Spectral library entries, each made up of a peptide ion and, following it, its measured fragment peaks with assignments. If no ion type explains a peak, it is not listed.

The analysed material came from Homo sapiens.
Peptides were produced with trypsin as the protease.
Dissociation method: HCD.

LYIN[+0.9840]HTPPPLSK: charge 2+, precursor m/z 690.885
110.072  62 "immonium H"; 129.103  156 "y1-H2O"
130.087  81 "y1-NH3"; 136.077  196 "immonium Y"
147.114  123 "y1"; 216.137  55 "y2-H2O"
234.146  329 "y2"; 239.115  25 "internal HT"
249.162  289 "a2"; 253.095  33 "internal N[+0.9840]H"
277.157  296 "b2"; 347.231  32 "y3"
354.143  24 "internal N[+0.9840]HT"; 390.243  23 "b3"
405.253  87 "internal PPPL"; 429.747  121 "y8-H2O^2"
438.754  72 "y8^2"; 444.287  138 "y4"
467.229  25 "internal IN[+0.9840]HT"; 469.247  35 "b8^2"
487.263  63 "b4-H2O"; 487.758  31 "y9-NH3^2"
492.285  28 "internal PPPLS"; 523.329  28 "y5-H2O"
541.343  212 "y5"; 543.803  67 "y10-H2O^2"
552.811  125 "y10^2"; 614.335  61 "a5"
620.380  31 "y6-H2O"; 625.336  69 "y11-H2O^2"
634.350  118 "y11^2"; 638.392  1000 "y6"
642.332  122 "b5"; 681.881  245 "parent-H2O^2"
725.365  83 "b6-H2O"; 739.442  283 "y7"
743.379  306 "b6"; 822.427  24 "b7-H2O"
858.490  25 "y8-H2O"; 876.494  110 "y8"
991.529  125 "y9"; 1104.616  87 "y10"
Est. probability: 99%